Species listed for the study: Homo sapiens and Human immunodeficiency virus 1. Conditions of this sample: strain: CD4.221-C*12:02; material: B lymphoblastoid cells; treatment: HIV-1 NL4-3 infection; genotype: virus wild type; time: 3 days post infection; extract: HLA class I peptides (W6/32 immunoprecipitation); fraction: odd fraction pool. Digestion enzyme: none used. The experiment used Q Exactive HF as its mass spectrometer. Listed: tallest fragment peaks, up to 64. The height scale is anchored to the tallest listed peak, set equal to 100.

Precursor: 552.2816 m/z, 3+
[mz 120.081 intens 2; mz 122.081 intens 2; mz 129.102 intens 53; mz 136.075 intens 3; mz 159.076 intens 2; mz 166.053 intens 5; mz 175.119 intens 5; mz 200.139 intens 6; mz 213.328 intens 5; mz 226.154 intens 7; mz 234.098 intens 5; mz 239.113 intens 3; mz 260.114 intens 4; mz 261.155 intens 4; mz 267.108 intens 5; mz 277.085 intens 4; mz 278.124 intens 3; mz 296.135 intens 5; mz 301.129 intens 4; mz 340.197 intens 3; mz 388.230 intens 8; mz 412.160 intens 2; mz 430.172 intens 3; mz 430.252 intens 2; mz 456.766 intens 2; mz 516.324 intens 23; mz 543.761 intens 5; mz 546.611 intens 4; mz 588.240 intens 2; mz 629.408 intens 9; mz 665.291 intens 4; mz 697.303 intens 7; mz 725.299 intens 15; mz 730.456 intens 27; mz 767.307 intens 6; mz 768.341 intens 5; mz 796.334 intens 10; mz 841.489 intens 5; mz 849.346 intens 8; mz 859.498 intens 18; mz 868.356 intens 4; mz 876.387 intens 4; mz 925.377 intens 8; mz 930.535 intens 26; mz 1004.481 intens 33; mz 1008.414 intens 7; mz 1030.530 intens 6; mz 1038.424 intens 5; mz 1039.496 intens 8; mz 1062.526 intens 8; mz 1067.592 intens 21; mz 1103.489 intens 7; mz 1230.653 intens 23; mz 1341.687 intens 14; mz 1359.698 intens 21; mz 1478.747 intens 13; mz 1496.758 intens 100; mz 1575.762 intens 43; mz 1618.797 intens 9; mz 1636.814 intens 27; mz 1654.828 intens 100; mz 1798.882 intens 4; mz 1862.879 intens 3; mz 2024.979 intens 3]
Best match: GTHEYHAETIKNVR
Confidence: 0.99
Mods: none; Theoretical neutral mass: 1653.8223 Da; Bonds covered: 11 of 13; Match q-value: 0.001; From protein: Pyruvate kinase PKM (PKM, P14618); Protein's organism: Homo sapiens
Identified fragments:
175.119	y1
388.230	y3
516.324	y4
629.408	y5
730.456	y6
859.498	y7
430.252	y7^2
930.535	y8
1067.592	y9
1230.653	y10
1359.698	y11
1496.758	y12
159.076	b2
296.135	b3
588.240	b5
725.299	b6
796.334	b7
925.377	b8
841.489	y7-18
456.766	y8-18^2
1341.687	y11-18
1478.747	y12-18
278.124	b3-18
1008.414	b9-18
697.303	a6
768.341	a7
1654.828	precursor
239.113	internal-TH
267.108	internal-HE
301.129	internal-YH
412.160	internal-HEY-18
430.172	internal-HEY
136.075	immonium Y